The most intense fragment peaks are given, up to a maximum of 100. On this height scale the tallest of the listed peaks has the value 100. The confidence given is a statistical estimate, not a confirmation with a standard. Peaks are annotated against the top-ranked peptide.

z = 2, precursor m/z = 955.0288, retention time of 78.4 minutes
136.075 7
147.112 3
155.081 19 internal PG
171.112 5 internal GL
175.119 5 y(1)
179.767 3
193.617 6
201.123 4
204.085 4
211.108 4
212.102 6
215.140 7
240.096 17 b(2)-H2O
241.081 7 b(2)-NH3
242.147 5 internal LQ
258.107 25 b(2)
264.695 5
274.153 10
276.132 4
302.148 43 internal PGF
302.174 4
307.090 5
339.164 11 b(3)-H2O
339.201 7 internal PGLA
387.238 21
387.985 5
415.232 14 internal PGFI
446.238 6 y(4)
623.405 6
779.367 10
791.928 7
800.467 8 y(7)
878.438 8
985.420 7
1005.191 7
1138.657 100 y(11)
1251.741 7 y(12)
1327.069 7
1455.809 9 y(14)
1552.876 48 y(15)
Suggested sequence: EQVPGFIPGLAILQVGDR
Confidence: 90%
Modifications: none
Calculated monoisotopic mass: 1908.0469 Da
Share of listed intensity explained: 69%
Backbone bonds with an ion: 8 of 17
Source protein: C-1-tetrahydrofolate synthase, cytoplasmic (MTHFD1, A0A8C0QKM5)
Organism: Canis lupus
Stretches of unproven order: E1-Q2, G5-F6, P8-A11, I12-Q14, V15-D17

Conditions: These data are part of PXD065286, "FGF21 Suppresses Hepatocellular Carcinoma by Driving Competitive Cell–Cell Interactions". The analysed material came from Canis lupus familiaris. Conditions of this sample: strain: MDCK; material: cells; genotype: FLAG-tagged ASK1 stable expression with tetracycline-inducible Scrib shRNA; extract: biotin switch, anti-FLAG immunoprecipitation of ASK1, trypsin digest. Proteins were subjected to digestion with trypsin. Instrument | Q Exactive.